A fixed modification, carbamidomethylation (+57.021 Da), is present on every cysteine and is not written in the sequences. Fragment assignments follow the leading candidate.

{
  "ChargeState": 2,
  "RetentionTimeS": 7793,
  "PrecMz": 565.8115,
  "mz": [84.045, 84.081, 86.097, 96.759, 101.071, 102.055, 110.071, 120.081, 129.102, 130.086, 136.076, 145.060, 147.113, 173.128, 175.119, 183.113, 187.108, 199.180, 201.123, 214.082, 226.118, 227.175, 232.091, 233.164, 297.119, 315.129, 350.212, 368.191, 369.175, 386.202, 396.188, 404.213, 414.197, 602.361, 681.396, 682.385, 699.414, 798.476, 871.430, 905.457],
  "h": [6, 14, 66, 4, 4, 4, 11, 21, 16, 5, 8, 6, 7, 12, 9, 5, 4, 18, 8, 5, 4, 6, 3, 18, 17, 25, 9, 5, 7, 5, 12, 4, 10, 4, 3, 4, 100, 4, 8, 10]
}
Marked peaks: y1+ +R = 175.119, y5+ = 602.361, y6+ +P = 699.414, y6++ = 350.212, y7+ +V = 798.476, b2+ +SG = 145.060, b3+ +S = 232.091, y6-NH3+ = 682.385, b3-H2O+ = 214.082, b4-H2O+ = 315.129, b5-H2O+ = 414.197, TV-CO internal = 173.128, TV-H2O internal = 183.113, IL-CO internal = 199.180, TV internal = 201.123, IL internal = 227.175, imm. L/I = 86.097
Best candidate: SGSTVPSILNR
Probability correct: 99%
Modifications: none
Matched intensity: 60%
Backbone bonds with an ion: 6 of 10
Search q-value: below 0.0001
Source protein: V-type proton ATPase subunit a (TRIADDRAFT_63669, B3RPL7)
Location: 350-360
Order not fixed by the main ion series: S1-G2, S7-N10

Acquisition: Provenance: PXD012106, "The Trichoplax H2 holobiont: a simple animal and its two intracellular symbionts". organism=Trichoplax sp. H2. Sample details: material: whole animals. Protein digestion was performed with trypsin. Mass spectrometer: Q Exactive. Fragmentation method: HCD.